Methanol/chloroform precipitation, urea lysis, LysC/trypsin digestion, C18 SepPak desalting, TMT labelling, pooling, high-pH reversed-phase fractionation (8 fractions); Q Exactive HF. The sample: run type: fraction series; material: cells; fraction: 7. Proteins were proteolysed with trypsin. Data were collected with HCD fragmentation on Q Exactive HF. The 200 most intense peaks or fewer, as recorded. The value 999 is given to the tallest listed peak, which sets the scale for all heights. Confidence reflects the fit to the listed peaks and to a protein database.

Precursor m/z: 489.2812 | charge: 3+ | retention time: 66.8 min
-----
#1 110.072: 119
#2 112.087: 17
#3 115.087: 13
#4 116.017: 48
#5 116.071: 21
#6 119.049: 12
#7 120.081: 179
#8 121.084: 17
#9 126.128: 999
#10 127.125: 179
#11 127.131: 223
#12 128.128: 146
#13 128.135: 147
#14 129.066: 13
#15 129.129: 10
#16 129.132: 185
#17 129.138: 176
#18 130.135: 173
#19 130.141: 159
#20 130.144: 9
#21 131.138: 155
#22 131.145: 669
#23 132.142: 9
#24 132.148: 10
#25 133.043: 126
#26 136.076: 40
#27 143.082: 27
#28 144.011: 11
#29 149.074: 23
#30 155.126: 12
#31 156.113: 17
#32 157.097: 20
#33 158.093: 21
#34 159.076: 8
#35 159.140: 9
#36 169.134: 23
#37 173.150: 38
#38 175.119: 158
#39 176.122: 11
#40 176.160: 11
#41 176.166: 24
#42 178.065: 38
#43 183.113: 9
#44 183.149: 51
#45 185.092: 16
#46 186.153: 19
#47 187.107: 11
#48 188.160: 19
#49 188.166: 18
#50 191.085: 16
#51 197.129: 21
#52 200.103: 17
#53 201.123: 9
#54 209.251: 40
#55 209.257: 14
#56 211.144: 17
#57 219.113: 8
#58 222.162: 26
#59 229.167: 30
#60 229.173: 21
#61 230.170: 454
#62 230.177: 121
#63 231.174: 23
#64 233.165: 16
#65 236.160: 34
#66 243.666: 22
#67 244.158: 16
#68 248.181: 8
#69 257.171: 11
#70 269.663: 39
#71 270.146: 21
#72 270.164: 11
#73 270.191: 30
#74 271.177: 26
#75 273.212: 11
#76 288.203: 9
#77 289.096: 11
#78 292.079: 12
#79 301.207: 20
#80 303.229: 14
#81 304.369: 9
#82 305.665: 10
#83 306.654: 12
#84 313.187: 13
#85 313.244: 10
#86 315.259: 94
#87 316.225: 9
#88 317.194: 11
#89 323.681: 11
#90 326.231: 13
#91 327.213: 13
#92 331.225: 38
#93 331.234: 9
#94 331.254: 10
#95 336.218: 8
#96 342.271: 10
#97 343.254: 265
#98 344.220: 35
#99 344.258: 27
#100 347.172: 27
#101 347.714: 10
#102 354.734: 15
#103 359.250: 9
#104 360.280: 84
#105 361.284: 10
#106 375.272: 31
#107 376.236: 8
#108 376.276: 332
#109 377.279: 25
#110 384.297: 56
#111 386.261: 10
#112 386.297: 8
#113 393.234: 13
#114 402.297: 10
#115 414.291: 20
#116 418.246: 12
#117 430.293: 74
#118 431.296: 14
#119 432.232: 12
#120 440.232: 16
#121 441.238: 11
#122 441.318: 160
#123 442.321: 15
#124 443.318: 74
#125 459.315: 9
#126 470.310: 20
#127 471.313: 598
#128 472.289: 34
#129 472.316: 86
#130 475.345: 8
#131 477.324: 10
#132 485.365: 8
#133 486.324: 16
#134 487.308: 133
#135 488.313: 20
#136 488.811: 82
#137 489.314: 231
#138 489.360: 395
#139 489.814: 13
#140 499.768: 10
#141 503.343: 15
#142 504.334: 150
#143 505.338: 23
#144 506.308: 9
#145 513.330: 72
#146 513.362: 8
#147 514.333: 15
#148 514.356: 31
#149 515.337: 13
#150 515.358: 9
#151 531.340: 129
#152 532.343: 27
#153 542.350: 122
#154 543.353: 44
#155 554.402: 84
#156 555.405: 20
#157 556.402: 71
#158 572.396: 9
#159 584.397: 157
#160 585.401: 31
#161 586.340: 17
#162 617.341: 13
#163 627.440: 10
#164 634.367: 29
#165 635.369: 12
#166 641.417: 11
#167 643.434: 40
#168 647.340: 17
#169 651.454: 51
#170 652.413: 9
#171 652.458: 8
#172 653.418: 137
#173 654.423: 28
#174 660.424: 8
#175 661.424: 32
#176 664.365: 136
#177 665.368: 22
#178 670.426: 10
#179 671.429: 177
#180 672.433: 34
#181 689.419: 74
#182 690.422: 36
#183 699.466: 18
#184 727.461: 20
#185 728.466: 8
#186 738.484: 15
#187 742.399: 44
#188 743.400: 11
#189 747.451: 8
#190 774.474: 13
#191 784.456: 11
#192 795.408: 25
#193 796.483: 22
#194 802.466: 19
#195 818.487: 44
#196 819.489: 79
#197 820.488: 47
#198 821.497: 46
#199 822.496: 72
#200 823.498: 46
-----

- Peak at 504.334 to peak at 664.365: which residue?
  Subtraction gives 160.031, which matches the residue mass of cysteine (C) with carbamidomethylation (160.031).

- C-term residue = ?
  Lysine, K.

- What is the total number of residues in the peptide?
  8 residues.

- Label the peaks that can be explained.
  - 376.276: y1 +K[TMT6plex]
- 504.334: y2 +Q
- 664.365: y3 +C[Carbamidomethyl]
- 795.408: y4 +M
- 343.254: b1 +[TMT6plex]-L
- 471.313: b2 +Q
- 584.397: b3 +I
- 671.429: b4 +S
- 802.466: b5 +M
- 359.250: y1-NH3
- 486.324: y2-H2O
- 487.308: y2-NH3
- 244.158: y2-NH3^2
- 647.340: y3-NH3
- 653.418: b4-H2O
- 784.456: b5-H2O
- 315.259: a1
- 443.318: a2
- 556.402: a3
- 643.434: a4
- 774.474: a5
- 133.043: imm C(cam)
- 230.170: whole tag
- 126.128: reporter
- 127.125: reporter
- 127.131: reporter
- 128.128: reporter
- 128.135: reporter
- 129.129: reporter
- 129.132: reporter
- 129.138: reporter
- 130.135: reporter
- 130.141: reporter
- 130.144: reporter
- 131.138: reporter
- 131.145: reporter
- 132.142: reporter M+1
- 132.148: reporter M+1
- 231.174: whole tag M+1
- 344.258: b1 M+1
- 377.279: y1 M+1
- 472.316: b2 M+1
- 488.313: y2-NH3 M+1
- 505.338: y2 M+1
- 585.401: b3 M+1
- 654.423: b4-H2O M+1
- 665.368: y3 M+1
- 672.433: b4 M+1

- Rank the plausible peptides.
  * [TMT6plex]-LQISMC[Carbamidomethyl]QK[TMT6plex], 99%

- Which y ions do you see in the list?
  y1, y2, y3 and y4.

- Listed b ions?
  b1, b2, b3, b4 and b5.

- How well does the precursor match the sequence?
  Error +1.3 ppm vs. calculated m/z 489.2806.

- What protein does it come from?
  Peptidyl-prolyl cis-trans isomerase FKBP5 (FKBP5, Q13451), residues 389 to 396.